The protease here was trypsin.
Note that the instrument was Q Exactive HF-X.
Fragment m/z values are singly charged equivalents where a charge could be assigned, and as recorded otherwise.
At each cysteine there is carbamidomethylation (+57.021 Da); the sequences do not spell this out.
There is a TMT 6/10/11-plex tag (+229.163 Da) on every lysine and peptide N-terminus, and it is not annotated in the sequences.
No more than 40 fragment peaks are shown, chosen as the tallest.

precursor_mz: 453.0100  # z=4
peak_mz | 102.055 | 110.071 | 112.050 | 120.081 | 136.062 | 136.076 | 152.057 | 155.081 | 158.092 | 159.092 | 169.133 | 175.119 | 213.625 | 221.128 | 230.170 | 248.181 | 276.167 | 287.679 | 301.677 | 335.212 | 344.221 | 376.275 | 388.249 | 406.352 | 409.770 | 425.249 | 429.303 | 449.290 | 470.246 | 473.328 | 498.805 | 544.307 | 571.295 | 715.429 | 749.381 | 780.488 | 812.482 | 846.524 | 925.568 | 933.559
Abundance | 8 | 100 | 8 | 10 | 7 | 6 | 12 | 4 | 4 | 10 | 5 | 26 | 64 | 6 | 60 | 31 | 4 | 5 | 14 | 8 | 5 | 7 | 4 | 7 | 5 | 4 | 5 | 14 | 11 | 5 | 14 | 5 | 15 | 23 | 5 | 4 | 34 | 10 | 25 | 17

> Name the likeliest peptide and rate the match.
RSELPIAELTGHTR (near certain, 99%)

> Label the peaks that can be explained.
- 175.119: y_1 +R
- 276.167: y_2 +T
- 470.246: y_4 +GH
- 571.295: y_5 +T
- 301.677: b_3^2 +RSE
- 715.429: b_4 +L
- 812.482: b_5 +P
- 925.568: b_6 +I
- 498.805: b_7^2 +A
- 158.092: y_1-NH3
- 102.055: imm(E)
- 110.071: imm(H)
- 230.170: tag ion